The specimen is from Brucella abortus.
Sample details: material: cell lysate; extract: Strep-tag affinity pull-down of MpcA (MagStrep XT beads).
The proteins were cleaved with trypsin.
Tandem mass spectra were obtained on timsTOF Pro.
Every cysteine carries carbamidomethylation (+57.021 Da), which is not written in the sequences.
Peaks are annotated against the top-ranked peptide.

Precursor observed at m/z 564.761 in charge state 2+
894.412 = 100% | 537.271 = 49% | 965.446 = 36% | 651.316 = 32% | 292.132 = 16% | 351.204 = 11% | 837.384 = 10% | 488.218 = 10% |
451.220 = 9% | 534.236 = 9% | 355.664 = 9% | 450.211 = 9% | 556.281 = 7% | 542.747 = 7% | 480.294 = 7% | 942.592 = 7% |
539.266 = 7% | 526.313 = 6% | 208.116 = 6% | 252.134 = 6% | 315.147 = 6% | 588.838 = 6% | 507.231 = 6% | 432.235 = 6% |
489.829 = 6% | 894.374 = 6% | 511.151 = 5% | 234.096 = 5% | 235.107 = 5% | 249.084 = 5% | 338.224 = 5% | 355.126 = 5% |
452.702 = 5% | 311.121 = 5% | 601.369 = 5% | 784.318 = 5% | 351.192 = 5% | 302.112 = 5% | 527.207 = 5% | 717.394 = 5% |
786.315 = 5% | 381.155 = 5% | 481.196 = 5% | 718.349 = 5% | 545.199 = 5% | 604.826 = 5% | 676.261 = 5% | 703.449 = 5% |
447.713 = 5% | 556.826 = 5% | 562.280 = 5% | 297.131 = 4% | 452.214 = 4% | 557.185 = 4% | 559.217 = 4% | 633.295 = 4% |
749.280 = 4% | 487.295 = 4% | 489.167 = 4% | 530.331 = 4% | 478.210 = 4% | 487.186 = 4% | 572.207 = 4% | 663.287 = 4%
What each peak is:
| m/z | ion |
|---|---|
| 351.20 | y(3) +FGK |
| 537.27 | y(5) +GE |
| 651.32 | y(6) +N |
| 837.38 | y(7) +W |
| 894.41 | y(8) +G |
| 447.71 | y(8)++ |
| 965.45 | y(9) +A |
| 235.11 | b(2) +YA |
| 292.13 | b(3) +G |
| 478.21 | b(4) +W |
| 633.30 | y(6)-H2O |
| 315.15 | internal AGW |
Putative peptide: YAGWNGEFGK (near certain)
Modifications: none
Formula: C53H69N13O15
Calculated mass: 1127.5036 Da
Matched intensity: 49%
Cleavages seen: 6 of 9
Protein: Xylose isomerase (xylA, Q57EI4)
Position in protein: 386-395
Organism: Brucella abortus
Observed mass: 1127.507 Da